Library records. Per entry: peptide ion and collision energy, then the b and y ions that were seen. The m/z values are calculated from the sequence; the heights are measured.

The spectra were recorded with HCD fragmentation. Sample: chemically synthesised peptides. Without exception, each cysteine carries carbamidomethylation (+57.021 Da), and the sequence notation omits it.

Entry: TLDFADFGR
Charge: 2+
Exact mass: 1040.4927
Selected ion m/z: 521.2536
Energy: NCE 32
ProductMz | rel_int | annotation
175.119 | 5 | y1
215.139 | 19 | b2
232.140 | 3 | y2
330.166 | 14 | b3
379.209 | 32 | y3
494.236 | 12 | y4
565.273 | 22 | y5
712.341 | 38 | y6
827.368 | 100 | y7
940.452 | 3 | y8
END

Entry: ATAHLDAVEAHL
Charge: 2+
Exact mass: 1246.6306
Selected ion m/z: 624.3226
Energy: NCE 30
ProductMz | rel_int | annotation
132.102 | 5 | y1
173.092 | 8 | b2
269.161 | 87 | y2
340.198 | 39 | y3
381.188 | 59 | b4
454.727 | 7 | b9++
469.241 | 16 | y4
490.246 | 3 | b10++
494.272 | 32 | b5
502.762 | 100 | y9++
538.280 | 46 | y10++
558.775 | 55 | b11++
568.309 | 14 | y5
588.804 | 17 | y11++
609.299 | 21 | b6
639.346 | 20 | y6
680.336 | 23 | b7
754.373 | 59 | y7
779.405 | 25 | b8
867.457 | 69 | y8
908.447 | 47 | b9
979.484 | 86 | b10
1004.516 | 16 | y9
1075.553 | 9 | y10
END

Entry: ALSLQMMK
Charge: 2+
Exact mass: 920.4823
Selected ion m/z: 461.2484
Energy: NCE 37
ProductMz | rel_int | annotation
147.113 | 55 | y1
185.128 | 56 | b2
272.160 | 5 | b3
278.153 | 65 | y2
409.194 | 73 | y3
537.252 | 28 | y4
650.336 | 20 | y5
737.368 | 100 | y6
850.453 | 5 | y7
END

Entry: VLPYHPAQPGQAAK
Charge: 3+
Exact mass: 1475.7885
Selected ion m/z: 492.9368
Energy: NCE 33
ProductMz | rel_int | annotation
147.113 | 13 | y1
213.160 | 21 | b2
218.150 | 5 | y2
286.164 | 8 | y6++
289.187 | 7 | y3
434.238 | 9 | y9++
474.267 | 6 | y5
502.767 | 32 | y10++
571.320 | 68 | y6
584.299 | 4 | y11++
632.825 | 28 | y12++
689.367 | 2 | y13++
699.378 | 5 | y7
770.416 | 11 | y8
867.468 | 100 | y9
1004.527 | 5 | y10
END

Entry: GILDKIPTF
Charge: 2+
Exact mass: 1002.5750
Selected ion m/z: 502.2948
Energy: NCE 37
ProductMz | rel_int | annotation
166.086 | 36 | y1
171.113 | 49 | b2
267.134 | 28 | y2
284.197 | 4 | b3
364.187 | 100 | y3
399.224 | 7 | b4
477.271 | 10 | y4
527.319 | 7 | b5
605.366 | 6 | y5
640.403 | 15 | b6
720.393 | 11 | y6
833.477 | 5 | y7
END

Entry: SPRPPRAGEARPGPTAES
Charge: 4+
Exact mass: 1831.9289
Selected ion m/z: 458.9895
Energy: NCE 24
ProductMz | rel_int | annotation
106.050 | 13 | y1
443.909 | 1 | b13+++
509.943 | 11 | b15+++
510.273 | 8 | b10++
533.622 | 58 | b16+++
576.636 | 100 | b17+++
582.640 | 3 | y17+++
END

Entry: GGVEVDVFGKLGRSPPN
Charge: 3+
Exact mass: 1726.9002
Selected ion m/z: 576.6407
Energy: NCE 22
ProductMz | rel_int | annotation
115.050 | 2 | b2
133.061 | 2 | y1
214.119 | 18 | b3
230.114 | 2 | y2
327.166 | 2 | y3
343.161 | 14 | b4
442.230 | 8 | b5
463.264 | 4 | y9++
536.799 | 8 | y10++
570.299 | 1 | y5
586.333 | 7 | y11++
627.321 | 4 | y6
643.846 | 40 | y12++
656.325 | 2 | b7
693.380 | 64 | y13++
701.378 | 2 | b14++
740.405 | 3 | y7
749.904 | 4 | b15++
757.902 | 100 | y14++
807.436 | 5 | y15++
END

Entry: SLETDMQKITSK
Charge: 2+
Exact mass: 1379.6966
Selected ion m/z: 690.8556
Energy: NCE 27
ProductMz | rel_int | annotation
147.113 | 19 | y1
201.123 | 89 | b2
234.145 | 35 | y2
330.166 | 32 | b3
335.193 | 55 | y3
418.239 | 5 | y7++
431.214 | 7 | b4
448.277 | 23 | y4
475.752 | 5 | y8++
526.276 | 44 | y9++
546.241 | 11 | b5
574.287 | 2 | b10++
576.372 | 19 | y5
590.798 | 100 | y10++
647.340 | 19 | y11++
677.281 | 7 | b6
704.430 | 20 | y6
805.340 | 7 | b7
835.471 | 34 | y7
933.435 | 8 | b8
950.498 | 46 | y8
1046.519 | 28 | b9
1051.545 | 74 | y9
1147.566 | 16 | b10
1180.588 | 66 | y10
1234.598 | 4 | b11
END

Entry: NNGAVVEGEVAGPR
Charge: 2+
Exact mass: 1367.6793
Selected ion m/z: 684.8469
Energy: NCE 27
ProductMz | rel_int | annotation
229.093 | 24 | b2
272.172 | 2 | y2
286.115 | 26 | b3
329.193 | 8 | y3
357.152 | 36 | b4
400.230 | 7 | y4
456.220 | 15 | b5
457.241 | 2 | y9++
499.299 | 6 | y5
555.289 | 4 | b6
628.341 | 4 | y6
685.363 | 42 | y7
814.405 | 58 | y8
913.474 | 100 | y9
1012.542 | 59 | y10
1083.579 | 13 | y11
1140.601 | 27 | y12
END

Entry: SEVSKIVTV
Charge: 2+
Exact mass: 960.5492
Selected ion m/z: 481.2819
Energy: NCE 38
ProductMz | rel_int | annotation
118.086 | 22 | y1
217.082 | 100 | b2
219.134 | 41 | y2
316.150 | 11 | b3
318.202 | 1 | y3
403.182 | 9 | b4
431.286 | 1 | y4
531.277 | 6 | b5
559.381 | 5 | y5
644.361 | 17 | b6
646.413 | 12 | y6
743.430 | 5 | b7
745.482 | 4 | y7
END

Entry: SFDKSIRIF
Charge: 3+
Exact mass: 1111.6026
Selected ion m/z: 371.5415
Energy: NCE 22
ProductMz | rel_int | annotation
166.086 | 14 | y1
235.108 | 10 | b2
279.170 | 2 | y2
382.245 | 19 | y6++
417.727 | 10 | b7++
435.271 | 21 | y3
439.758 | 100 | y7++
474.269 | 4 | b8++
513.293 | 98 | y8++
548.355 | 12 | y4
635.388 | 39 | y5
763.482 | 4 | y6
END

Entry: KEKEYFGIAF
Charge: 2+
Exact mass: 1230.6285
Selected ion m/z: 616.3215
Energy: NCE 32
ProductMz | rel_int | annotation
166.086 | 100 | y1
237.123 | 92 | y2
258.145 | 5 | b2
350.207 | 1 | y3
386.240 | 7 | b3
441.721 | 7 | b7++
498.263 | 13 | b8++
515.282 | 8 | b4
533.782 | 4 | b9++
554.297 | 2 | y5
678.346 | 16 | b5
825.414 | 16 | b6
882.436 | 59 | b7
974.498 | 3 | y8
995.520 | 66 | b8
1066.557 | 22 | b9
1103.541 | 2 | y9
END

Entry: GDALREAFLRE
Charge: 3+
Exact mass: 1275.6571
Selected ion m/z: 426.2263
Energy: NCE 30
ProductMz | rel_int | annotation
148.060 | 1 | y1
173.056 | 12 | b2
244.093 | 1 | b3
282.661 | 2 | y4++
304.162 | 4 | y2
417.246 | 19 | y3
460.751 | 17 | y7++
517.293 | 44 | y8++
552.812 | 100 | y9++
564.314 | 18 | y4
565.309 | 5 | b10++
610.325 | 6 | y10++
635.351 | 5 | y5
642.321 | 3 | b6
713.358 | 2 | b7
764.394 | 4 | y6
END

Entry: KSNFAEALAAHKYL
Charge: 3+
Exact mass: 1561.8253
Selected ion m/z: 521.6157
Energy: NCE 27
ProductMz | rel_int | annotation
132.102 | 18 | y1
216.134 | 3 | b2
274.645 | 6 | b5++
280.663 | 17 | y4++
295.165 | 18 | y2
316.182 | 21 | y5++
330.177 | 3 | b3
339.166 | 11 | b6++
351.700 | 42 | y6++
374.685 | 23 | b7++
408.242 | 39 | y7++
423.260 | 21 | y3
431.227 | 11 | b8++
443.761 | 18 | y8++
466.745 | 9 | b9++
477.246 | 12 | b4
502.264 | 3 | b10++
508.282 | 5 | y9++
543.801 | 6 | y10++
548.283 | 15 | b5
560.319 | 41 | y4
570.793 | 8 | b11++
617.335 | 9 | y11++
631.356 | 52 | y5
634.841 | 45 | b12++
674.356 | 12 | y12++
677.325 | 42 | b6
702.393 | 80 | y6
716.373 | 30 | b13++
717.872 | 61 | y13++
748.362 | 100 | b7
815.477 | 20 | y7
861.446 | 35 | b8
886.515 | 11 | y8
932.484 | 11 | b9
1003.521 | 6 | b10
1015.557 | 8 | y9
1086.594 | 3 | y10
1140.580 | 5 | b11
END